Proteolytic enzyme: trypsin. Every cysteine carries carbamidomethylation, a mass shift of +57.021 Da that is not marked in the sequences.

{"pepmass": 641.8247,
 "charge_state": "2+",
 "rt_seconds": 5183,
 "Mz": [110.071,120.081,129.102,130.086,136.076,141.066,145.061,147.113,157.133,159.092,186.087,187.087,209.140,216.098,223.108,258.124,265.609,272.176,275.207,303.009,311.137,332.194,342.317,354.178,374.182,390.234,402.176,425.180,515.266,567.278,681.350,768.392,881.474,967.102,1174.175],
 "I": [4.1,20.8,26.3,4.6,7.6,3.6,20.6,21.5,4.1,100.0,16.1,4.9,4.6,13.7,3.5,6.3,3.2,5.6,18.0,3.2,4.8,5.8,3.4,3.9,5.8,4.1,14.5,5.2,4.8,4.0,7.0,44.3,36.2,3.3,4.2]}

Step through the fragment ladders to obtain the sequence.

For the precursor at m/z 641.8247 in charge state 2+, the neutral mass is 1281.635 Da.

Start at 19.018 (water plus a proton) and follow the y series from the C-terminus:
y1 147.113: +128.095 = K
y2 275.207: +128.094 = K
y3 390.234: +115.027 = D
y5 681.350: +291.116 = a gap that may be Q + Y (this step gives no order)
y6 768.392: +87.042 = S
y7 881.474: +113.082 = L/I
Gap from the last y ion to MH+: 401.17 = a gap that this step does not resolve

b-ion series, N-terminus onward, starting at 1.007 (a proton):
b2 145.061: +144.054 = a gap that may be G + S (this step gives no order)
b3 216.098: +71.037 = A
b4 402.176: +186.078 = W
b5 515.266: +113.090 = L/I

These singly charged ions give only part of the sequence: <144.054>AWLS<291.116>DKK. Read L as L or I.

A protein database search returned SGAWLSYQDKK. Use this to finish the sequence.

144.054: SG, 144.053 by calculation
291.116: YQ, 291.122 by calculation
Total: 1281.635 Da calculated, 1281.635 Da from the precursor.

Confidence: 0.99
Ion assignments:
159.092: imm. W
768.392: y6+
881.474: y7+
129.102: y1-H2O+
147.113: y1+
145.061: b2+
275.207: y2+
402.176: b4+
216.098: b3+
136.076: imm. Y
681.350: y5+
258.124: int AW
374.182: a4+
515.266: b5+
130.086: y1-NH3+
390.234: y3+